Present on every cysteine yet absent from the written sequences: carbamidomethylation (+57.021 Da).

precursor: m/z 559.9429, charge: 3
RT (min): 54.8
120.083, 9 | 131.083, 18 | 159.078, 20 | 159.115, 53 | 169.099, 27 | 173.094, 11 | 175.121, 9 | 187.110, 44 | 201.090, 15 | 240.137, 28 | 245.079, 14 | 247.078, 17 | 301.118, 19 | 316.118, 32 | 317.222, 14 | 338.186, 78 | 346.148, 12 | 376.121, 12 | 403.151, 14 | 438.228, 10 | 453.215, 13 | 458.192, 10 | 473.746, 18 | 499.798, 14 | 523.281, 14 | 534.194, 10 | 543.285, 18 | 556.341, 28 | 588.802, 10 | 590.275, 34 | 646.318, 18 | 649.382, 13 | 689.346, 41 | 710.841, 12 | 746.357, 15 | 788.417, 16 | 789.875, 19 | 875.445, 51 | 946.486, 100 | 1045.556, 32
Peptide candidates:
- VSAEDMVASVVHDYR, confident, 99%
Modifications: none; Chemical formula: C71H112N20O25S; Monoisotopic mass: 1676.7828 Da; Precursor error: +14.3 ppm; Explained intensity: 86%; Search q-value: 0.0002; Taxon: Carnobacterium maltaromaticum; Precursor neutral mass: 1676.807 Da
Explained peaks: {"y1": 175.121, "y2": 338.186, "y3": 453.215, "y4": 590.275, "y5": 689.346, "y6": 788.417, "y7": 875.445, "y7++": 438.228, "y8": 946.486, "y8++": 473.746, "y9": 1045.556, "y9++": 523.281, "y10++": 588.802, "y11++": 646.318, "y12++": 710.841, "y13++": 746.357, "y14++": 789.875, "b2": 187.110, "b2-H2O": 169.099, "b3-H2O": 240.137, "a2": 159.115, "int(SA-CO)": 131.083, "int(SA)": 159.078, "int(AE-CO)": 173.094, "int(AE)": 201.090, "int(ED)": 245.079, "int(DM)": 247.078, "int(AED)": 316.118, "int(DMV)": 346.148, "int(EDM)": 376.121, "int(SAED)": 403.151}

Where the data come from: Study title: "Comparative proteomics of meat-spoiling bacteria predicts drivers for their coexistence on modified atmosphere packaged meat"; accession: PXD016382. Sample details: material: bacterial cells; medium: meat simulation medium; time: exponential growth phase. Protein cleavage by trypsin. Instrument used: Q Exactive HF-X. Fragmentation used: HCD.